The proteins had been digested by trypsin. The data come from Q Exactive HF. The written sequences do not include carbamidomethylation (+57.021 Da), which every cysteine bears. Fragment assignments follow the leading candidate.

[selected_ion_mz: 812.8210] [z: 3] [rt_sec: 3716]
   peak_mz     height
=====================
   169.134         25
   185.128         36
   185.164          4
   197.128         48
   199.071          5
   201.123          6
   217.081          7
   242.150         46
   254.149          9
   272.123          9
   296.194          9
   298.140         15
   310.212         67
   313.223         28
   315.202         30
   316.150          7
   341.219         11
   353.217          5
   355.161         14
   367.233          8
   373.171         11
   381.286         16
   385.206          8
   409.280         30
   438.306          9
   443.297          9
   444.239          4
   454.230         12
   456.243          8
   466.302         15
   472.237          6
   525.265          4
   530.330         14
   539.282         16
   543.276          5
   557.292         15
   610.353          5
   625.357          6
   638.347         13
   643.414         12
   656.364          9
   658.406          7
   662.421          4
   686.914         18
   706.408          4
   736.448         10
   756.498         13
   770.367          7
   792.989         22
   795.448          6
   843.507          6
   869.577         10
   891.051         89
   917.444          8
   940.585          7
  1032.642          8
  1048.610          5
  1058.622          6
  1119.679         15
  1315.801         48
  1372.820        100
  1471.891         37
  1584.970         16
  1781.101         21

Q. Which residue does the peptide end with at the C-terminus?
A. Lysine, written K.

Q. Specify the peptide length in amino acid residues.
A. 24 residues.

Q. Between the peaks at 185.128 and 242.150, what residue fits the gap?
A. The two peaks differ by 57.022; this matches glycine (G), residue mass 57.021.

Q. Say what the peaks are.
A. {"169.134": "internal VP-CO", "185.128": "b2", "197.128": "internal VP", "199.071": "internal DT-H2O", "201.123": "y2-NH3", "217.081": "internal DT", "242.150": "b3", "254.149": "internal VGP", "272.123": "internal GVD", "296.194": "internal VPV", "298.140": "internal VDT-H2O", "310.212": "internal PVL", "313.223": "a4", "315.202": "y3", "316.150": "internal VDT", "341.219": "b4", "353.217": "internal VGPV", "367.233": "internal LVGP", "373.171": "internal GVDT", "385.206": "internal LGVD", "409.280": "internal VPVL", "443.297": "y4", "456.243": "b5", "466.302": "internal PVLVG", "530.330": "y5", "539.282": "b6-H2O", "557.292": "b6", "638.347": "b7-H2O", "643.414": "y6", "656.364": "b7", "658.406": "y12^2+", "686.914": "y13^2+", "736.448": "y14^2+", "756.498": "y7", "792.989": "y15^2+", "869.577": "y8", "891.051": "y17^2+", "940.585": "y18^2+", "1032.642": "y9", "1119.679": "y10", "1315.801": "y12", "1372.820": "y13", "1471.891": "y14", "1584.970": "y15", "1781.101": "y17"}

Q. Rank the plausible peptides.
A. ALGVDTVPVLVGPVSYLLLSKPAK [0.99]

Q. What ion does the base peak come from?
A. m/z 1372.820 represents y13, namely the last 13 residues (GPVSYLLLSKPAK), charge 1+.

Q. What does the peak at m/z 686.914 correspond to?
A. What appears at m/z 686.914 is y13^2+, namely the last 13 residues (GPVSYLLLSKPAK), charge 2+.

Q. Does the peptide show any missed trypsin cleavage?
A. Missed sites: 0.